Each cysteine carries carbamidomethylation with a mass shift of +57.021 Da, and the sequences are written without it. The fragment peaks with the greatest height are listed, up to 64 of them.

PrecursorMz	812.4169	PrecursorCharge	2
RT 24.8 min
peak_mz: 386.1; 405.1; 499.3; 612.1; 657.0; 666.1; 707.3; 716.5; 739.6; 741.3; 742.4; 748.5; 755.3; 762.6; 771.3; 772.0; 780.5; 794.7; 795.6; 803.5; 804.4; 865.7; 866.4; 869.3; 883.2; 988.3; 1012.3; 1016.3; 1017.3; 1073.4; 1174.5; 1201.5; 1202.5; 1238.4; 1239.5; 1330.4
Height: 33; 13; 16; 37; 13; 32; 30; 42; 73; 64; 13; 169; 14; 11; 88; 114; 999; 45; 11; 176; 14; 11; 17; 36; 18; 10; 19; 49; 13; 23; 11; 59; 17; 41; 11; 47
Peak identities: 1238.4 = y10, 386.1 = b3, 612.1 = b5, 741.3 = b6, 869.3 = b7, 1016.3 = b8, 1073.4 = b9, 1201.5 = b10, 1330.4 = b11, 803.5 = parent-H2O++, 742.4 = b6 13C, 1017.3 = b8 13C, 1202.5 = b10 13C, 1239.5 = y10 13C
Leading candidate: RNDLIEQFGKEM(ox)K (0.99)
Modified residues: oxidation on M12 | Formula: C69H114N20O23S | Share of listed intensity explained: 26% | Protein's organism: Trichococcus patagoniensis | Order taken from the database: R1-D3, M12-K13

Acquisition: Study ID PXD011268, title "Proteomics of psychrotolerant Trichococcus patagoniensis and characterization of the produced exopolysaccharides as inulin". Taxonomy: Trichococcus patagoniensis. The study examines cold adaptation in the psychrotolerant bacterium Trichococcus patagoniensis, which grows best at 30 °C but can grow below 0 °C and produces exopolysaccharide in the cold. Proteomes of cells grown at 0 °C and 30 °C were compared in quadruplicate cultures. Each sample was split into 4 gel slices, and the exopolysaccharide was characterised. Recorded for this sample: strain: DSM 18806T; material: cells; treatment: growth at 30 °C; extract: French press lysate, in-gel tryptic digest; fraction: gel slice a. Digested with trypsin. Acquisition details: instrument LTQ Orbitrap, fragmentation CID. Low-resolution MS/MS; allow 0.5 m/z on fragment masses.